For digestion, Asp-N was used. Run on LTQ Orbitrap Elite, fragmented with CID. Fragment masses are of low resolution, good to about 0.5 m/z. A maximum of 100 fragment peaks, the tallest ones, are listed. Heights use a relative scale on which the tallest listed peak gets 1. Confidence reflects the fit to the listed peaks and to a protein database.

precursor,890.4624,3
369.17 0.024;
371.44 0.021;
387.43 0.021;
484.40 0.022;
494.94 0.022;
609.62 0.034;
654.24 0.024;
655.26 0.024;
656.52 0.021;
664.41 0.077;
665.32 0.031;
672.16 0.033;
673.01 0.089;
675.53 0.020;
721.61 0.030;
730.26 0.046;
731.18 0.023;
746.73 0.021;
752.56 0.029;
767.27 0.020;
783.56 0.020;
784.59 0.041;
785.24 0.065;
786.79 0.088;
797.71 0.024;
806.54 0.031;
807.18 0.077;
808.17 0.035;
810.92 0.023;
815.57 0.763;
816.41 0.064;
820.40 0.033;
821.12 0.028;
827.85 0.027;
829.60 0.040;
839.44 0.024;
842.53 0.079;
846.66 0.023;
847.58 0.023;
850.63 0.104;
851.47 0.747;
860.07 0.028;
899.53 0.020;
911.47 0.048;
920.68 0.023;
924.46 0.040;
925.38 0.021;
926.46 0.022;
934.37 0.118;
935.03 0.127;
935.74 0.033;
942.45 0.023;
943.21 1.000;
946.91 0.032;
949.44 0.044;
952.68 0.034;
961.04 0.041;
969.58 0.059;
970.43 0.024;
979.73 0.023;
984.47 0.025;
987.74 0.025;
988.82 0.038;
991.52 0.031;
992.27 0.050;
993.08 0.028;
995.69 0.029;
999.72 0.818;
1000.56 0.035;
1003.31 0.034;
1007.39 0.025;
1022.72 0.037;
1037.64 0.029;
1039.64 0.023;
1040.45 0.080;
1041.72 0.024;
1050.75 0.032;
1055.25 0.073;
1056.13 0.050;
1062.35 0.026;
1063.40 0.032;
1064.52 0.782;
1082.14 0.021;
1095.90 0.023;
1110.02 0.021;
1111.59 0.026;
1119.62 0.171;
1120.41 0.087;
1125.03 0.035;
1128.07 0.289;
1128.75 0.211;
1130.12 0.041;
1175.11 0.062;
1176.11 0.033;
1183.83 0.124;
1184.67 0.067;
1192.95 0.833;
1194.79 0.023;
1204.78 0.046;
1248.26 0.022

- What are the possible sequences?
  * DGIEQEILAAGIDELNSRTRLLEN: 0.99

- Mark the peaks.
  y11 2+ at 673.01 | y13 2+ at 786.79 | y14 2+ at 815.57 | y17-H2O 2+ or y17-NH3 2+ at 934.37 | y17 2+ at 943.21 | b9 at 969.58 | b9 iso1 at 970.43 | y18 2+ at 999.72 | b10 at 1040.45 | y19 2+ at 1064.52 | y20 2+ at 1128.07 | y21-H2O 2+ at 1183.83 | y21 2+ at 1192.95

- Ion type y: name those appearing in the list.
  y11, y13, y14, y17, y18, y19, y20 and y21.